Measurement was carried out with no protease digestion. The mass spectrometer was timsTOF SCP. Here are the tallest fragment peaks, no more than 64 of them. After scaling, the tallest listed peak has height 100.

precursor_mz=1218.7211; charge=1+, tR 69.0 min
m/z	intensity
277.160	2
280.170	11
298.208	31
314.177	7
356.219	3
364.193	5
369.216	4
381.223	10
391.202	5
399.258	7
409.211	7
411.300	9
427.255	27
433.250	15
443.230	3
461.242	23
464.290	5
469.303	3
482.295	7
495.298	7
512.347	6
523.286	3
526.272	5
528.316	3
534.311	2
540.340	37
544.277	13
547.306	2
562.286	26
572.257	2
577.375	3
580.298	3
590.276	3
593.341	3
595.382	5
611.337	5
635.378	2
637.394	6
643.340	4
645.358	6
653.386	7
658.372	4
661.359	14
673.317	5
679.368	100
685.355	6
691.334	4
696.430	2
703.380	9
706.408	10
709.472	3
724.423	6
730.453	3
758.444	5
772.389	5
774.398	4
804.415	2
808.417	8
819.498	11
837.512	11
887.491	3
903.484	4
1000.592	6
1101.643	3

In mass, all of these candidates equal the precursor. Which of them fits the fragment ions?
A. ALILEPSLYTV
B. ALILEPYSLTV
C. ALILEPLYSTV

Select A (ALILEPSLYTV). Per candidate, the matched b and y ions number 11 for A, 9 for B and 8 for C.

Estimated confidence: firm
Peak labels:
internal LY: 277.160
b3: 298.208
internal ILE: 356.219
y3-H2O: 364.193
b4: 411.300
internal PSLY: 461.242
internal LILE: 469.303
y4: 495.298
a5: 512.347
b5: 540.340
internal PSLYT: 562.286
b6: 637.394
y6-H2O: 661.359
y6: 679.368
a7: 696.430
b7-H2O: 706.408
b7: 724.423
y7: 808.417
b8-H2O: 819.498
b8: 837.512
y8-H2O: 903.484
b9: 1000.592
b10: 1101.643